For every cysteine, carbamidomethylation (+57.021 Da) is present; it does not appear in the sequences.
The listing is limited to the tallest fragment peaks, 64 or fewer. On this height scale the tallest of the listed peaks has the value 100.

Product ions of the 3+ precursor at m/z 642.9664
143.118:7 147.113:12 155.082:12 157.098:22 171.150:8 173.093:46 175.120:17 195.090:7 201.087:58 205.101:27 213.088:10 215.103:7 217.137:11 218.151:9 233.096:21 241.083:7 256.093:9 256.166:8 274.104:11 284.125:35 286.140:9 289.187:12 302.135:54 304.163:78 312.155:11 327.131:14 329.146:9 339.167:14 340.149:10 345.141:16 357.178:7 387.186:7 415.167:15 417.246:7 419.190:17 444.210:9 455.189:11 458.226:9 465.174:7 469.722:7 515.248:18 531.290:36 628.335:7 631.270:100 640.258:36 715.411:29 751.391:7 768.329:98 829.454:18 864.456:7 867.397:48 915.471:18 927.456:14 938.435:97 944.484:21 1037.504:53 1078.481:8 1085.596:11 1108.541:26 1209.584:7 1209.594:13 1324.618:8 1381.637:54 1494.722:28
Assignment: AETMLGDTAVAVHPDDER
Match probability: 99%
Elemental formula: C79H127N23O31S
Calculated mass: 1925.8789 Da
Intensity explained: 68%
Organism: Streptomyces rimosus
Measured neutral mass: 1925.877 Da
Ion assignments: {"y5+": 631.270, "y6+": 768.329, "y8+": 938.435, "y2+": 304.163, "b2+": 201.087, "b3+": 302.135, "y13+": 1381.637, "y9+": 1037.504, "y7+": 867.397, "a2+": 173.093, "b3-H2O+": 284.125, "y14+": 1494.722, "int. TM-CO": 205.101, "y10+": 1108.541, "int. TM": 233.096, "y3+": 419.190, "y1+": 175.120, "int. GDTA": 345.141, "b4-H2O+": 415.167, "int. GDT": 274.104, "int. PD": 213.088, "int. LGD": 286.140, "int. GDT-H2O": 256.093, "y12+": 1324.618, "y11+": 1209.584, "y8++": 469.722, "int. LGDT": 387.186, "int. HPDD": 465.174}

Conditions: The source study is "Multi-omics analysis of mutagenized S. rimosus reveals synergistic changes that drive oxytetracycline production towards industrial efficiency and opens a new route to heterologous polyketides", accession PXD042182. Organism(s): Streptomyces rimosus subsp. rimosus. The sample: material: cells. Digestion protease: trypsin. The experiment used Q Exactive HF as its mass spectrometer. Charge deconvolution was applied to those fragments whose charge was readable.